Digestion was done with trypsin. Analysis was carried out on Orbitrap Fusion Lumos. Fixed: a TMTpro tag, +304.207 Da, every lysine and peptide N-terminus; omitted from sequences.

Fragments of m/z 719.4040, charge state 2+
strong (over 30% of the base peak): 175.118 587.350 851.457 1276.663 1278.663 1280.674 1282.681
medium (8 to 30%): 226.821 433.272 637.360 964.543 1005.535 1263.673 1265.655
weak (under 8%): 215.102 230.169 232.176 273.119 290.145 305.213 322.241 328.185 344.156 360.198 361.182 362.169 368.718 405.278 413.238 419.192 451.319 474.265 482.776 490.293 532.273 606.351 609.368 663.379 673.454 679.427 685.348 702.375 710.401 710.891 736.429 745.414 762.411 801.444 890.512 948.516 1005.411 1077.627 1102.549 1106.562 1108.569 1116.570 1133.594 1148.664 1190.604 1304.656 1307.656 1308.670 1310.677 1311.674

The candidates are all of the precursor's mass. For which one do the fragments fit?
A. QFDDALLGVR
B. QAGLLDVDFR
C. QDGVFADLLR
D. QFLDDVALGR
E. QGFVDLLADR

The peptide is QGFVDLLADR (E). Compare the matched b and y ions: 4 for A, 4 for B, 7 for C, 4 for D and 17 for E.

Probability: 99%
Peak identities:
  175.12 y1 +R
  290.15 y2 +D
  361.18 y3 +A
  474.27 y4 +L
  587.35 y5 +L
  702.38 y6 +D
  801.44 y7 +V
  948.52 y8 +F
  1005.54 y9 +G
  433.27 b1 +Q
  490.29 b2 +G
  637.36 b3 +F
  736.43 b4 +V
  851.46 b5 +D
  964.54 b6 +L
  1077.63 b7 +L
  1148.66 b8 +A
  273.12 y2-17
  344.16 y3-17
  685.35 y6-17
  405.28 a1
  609.37 a3
  710.40 parent-18^2+
  710.89 parent-17^2+
  215.10 internal-VD
  328.19 internal-VDL
  362.17 internal-FVD
  413.24 internal-DLLA
  419.19 internal-GFVD
  305.21 tag ion